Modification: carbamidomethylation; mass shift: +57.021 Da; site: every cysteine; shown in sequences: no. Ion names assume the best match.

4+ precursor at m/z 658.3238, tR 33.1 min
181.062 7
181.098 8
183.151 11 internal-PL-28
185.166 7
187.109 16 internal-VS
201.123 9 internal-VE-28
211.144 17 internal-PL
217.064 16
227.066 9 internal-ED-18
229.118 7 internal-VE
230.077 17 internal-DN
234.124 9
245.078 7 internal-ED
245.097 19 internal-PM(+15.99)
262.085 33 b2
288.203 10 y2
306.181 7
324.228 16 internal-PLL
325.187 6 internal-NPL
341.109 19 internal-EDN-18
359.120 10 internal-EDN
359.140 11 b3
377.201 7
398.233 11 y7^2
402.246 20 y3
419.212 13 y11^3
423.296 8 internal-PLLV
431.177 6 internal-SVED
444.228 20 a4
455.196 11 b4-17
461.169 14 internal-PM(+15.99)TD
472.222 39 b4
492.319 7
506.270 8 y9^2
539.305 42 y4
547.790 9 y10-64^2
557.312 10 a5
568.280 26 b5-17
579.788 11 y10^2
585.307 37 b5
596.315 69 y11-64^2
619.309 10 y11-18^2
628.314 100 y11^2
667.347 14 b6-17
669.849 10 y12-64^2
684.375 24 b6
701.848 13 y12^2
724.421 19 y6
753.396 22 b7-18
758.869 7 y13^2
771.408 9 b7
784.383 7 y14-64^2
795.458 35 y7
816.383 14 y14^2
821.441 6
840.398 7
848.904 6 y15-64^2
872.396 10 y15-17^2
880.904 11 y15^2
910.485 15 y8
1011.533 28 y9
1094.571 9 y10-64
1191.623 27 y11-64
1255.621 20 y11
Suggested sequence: M(+15.99)NPLLVSVEDNFPM(+15.99)TDAGKHNIR
ID confidence: 99%
PTMs: oxidation on M1 and oxidation on M14 | Chemical formula: C112H180N32O37S2 | Calculated monoisotopic mass: 2629.2629 Da | Share of listed intensity explained: 92% | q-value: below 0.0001 | Protein: Putative outer membrane protein (VSAL_I0165, B6EPC2) | Taxon: Aliivibrio salmonicida | Residues the ladder does not order: M1-N2, G18-K19, I22-R23

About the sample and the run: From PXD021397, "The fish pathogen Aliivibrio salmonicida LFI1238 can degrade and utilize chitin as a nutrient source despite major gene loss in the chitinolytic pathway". Sample from Aliivibrio salmonicida LFI1238. The study tests whether the fish pathogen Aliivibrio salmonicida LFI1238 can degrade and use chitin despite gene decay in its chitinolytic pathway. Proteomics was done on cultures grown on beta-chitin as the sole carbon source, split into supernatant, cell pellet and substrate-bound fractions, to detect the chitinase and lytic polysaccharide monooxygenases. The sample: strain: LFI1238; medium: minimal medium with 1% beta-chitin as sole carbon source; time: mid-exponential phase. The proteins were cleaved with trypsin. Instrument and fragmentation method: Q Exactive, HCD.